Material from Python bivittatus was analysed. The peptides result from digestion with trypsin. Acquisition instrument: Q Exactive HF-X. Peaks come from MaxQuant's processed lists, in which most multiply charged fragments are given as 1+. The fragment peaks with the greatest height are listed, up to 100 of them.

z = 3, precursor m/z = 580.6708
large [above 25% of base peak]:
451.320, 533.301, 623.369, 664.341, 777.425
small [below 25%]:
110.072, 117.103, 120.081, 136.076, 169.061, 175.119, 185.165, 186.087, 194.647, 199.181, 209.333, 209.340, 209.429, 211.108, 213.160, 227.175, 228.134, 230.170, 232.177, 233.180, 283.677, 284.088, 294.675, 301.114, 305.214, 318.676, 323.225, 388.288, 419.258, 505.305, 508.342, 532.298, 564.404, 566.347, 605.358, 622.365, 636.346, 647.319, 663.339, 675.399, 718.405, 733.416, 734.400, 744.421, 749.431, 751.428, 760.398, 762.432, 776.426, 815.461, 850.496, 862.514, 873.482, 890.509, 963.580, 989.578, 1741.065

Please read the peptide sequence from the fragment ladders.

For the precursor at m/z 580.6708 in charge state 3+, the neutral mass is 1738.991 Da.

y series, read from the C-terminus, beginning at water plus a proton (19.018):
y1 451.320: +432.302 = K(+304.21)
y2 566.347: +115.027 = D
y3 623.369: +57.022 = G
y4 751.428: +128.059 = Q
y5 850.496: +99.068 = V
y6 963.580: +113.084 = L/I
Whole peptide (MH+) minus the last y ion: 776.42 = an unassigned stretch

b ions: N-terminus first, starting mass one proton (1.007):
b1 419.258: +418.251 = N with the terminal +304.21
b2 533.301: +114.043 = N
b3 664.341: +131.040 = M
b4 777.425: +113.084 = L/I
b5 890.509: +113.084 = L/I
b6 989.578: +99.069 = V

The peptide assignment is [TMTpro]-NNMIIVQGDK[TMTpro], for which the calculated mass is 1738.990 Da. These steps cannot tell L from I.

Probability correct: 0.99
Fragment ions:
| m/z | ion |
|---|---|
| 185.165 | int. IV-CO |
| 186.087 | int. QG |
| 199.181 | int. II-CO |
| 213.160 | int. IV |
| 227.175 | int. II |
| 228.134 | int. VQ |
| 283.677 | y2++ |
| 301.114 | int. QGD |
| 305.214 | tag ion |
| 419.258 | b1 |
| 451.320 | y1 |
| 505.305 | a2 |
| 533.301 | b2 |
| 566.347 | y2 |
| 605.358 | y3-H2O |
| 623.369 | y3 |
| 636.346 | a3 |
| 647.319 | b3-NH3 |
| 664.341 | b3 |
| 733.416 | y4-H2O |
| 734.400 | y4-NH3 |
| 749.431 | a4 |
| 751.428 | y4 |
| 760.398 | b4-NH3 |
| 777.425 | b4 |
| 850.496 | y5 |
| 862.514 | a5 |
| 873.482 | b5-NH3 |
| 890.509 | b5 |
| 963.580 | y6 |
| 989.578 | b6 |